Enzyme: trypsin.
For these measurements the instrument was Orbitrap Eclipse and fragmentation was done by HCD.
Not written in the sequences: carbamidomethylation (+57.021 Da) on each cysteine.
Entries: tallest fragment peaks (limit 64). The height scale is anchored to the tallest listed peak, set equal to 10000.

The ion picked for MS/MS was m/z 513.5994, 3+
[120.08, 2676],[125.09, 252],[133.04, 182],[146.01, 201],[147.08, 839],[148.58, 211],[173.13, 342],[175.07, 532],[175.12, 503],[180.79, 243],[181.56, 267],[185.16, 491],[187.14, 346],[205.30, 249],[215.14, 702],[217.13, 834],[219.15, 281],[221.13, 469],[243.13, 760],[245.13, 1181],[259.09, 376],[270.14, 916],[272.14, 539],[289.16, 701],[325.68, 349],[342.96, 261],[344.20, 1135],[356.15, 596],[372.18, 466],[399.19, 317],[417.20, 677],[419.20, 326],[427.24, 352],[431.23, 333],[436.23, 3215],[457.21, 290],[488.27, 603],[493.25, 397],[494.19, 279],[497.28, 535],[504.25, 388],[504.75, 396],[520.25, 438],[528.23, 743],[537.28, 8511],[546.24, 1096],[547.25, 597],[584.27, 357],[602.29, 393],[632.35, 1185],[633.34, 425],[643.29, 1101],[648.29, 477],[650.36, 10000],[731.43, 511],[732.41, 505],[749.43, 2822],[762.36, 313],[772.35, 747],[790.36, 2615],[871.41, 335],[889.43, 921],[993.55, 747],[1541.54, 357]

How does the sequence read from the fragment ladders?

The precursor sits at m/z 513.5994 with charge 3+, so the neutral mass is 1537.776 Da.

y-ion ladder, read starting at the C-terminus, from H2O plus a proton (19.018):
y1 175.12: +156.10 = R
y2 289.16: +114.04 = N
y3 436.23: +147.07 = F
y4 537.28: +101.05 = T
y5 650.36: +113.08 = L/I
y6 749.43: +99.07 = V
y8 993.55: +244.12 = a gap that may be F + P, or L/I + M (this step gives no order)
Beyond the last y ion, up to the whole peptide (MH+): 545.23 = residues left unassigned

b series, read from the N-terminus, starting from a proton (1.007):
b2 175.07: +174.06 = tentatively S + S
b4 417.20: +242.13 = a gap that may be E + L/I, or K + N (this step gives no order)
b5 546.24: +129.04 = E
b6 643.29: +97.05 = P
b7 790.36: +147.07 = F
b8 889.43: +99.07 = V

Together the steps give <gap 174.06><gap 242.13>EPFVLTFNR, with each open stretch written as its mass. Mass does not tell L from I, so L stands for either.

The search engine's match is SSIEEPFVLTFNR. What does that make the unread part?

174.06 Da is SS, whose residues add up to 174.064.
242.13 Da is IE, whose residues add up to 242.127.
Calculated mass 1537.778 Da; observed 1537.776 Da.

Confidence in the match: 99%
Fragment matches: 650.36: y5, 537.28: y4, 436.23: y3, 749.43: y6, 120.08: imm. F, 790.36: b7, 632.35: y5-H2O, 245.13: int(PF), 344.20: int(PFV), 643.29: b6, 546.24: b5, 889.43: b8, 270.14: b3-H2O, 147.08: a2, 217.13: int(PF-CO), 243.13: int(IE), 772.35: b7-H2O, 993.55: y8, 528.23: b5-H2O, 215.14: int(LT), 289.16: y2, 417.20: b4, 488.27: y8-H2O²⁺, 356.15: int(EEP), 272.14: y2-NH3, 497.28: y8²⁺, 175.07: b2, 175.12: y1, 372.18: int(IEE), 520.25: y4-NH3, 633.34: y5-NH3, 259.09: int(EE), 325.68: y5²⁺, 187.14: int(LT-CO), 871.41: b8-H2O, 419.20: y3-NH3, 399.19: b4-H2O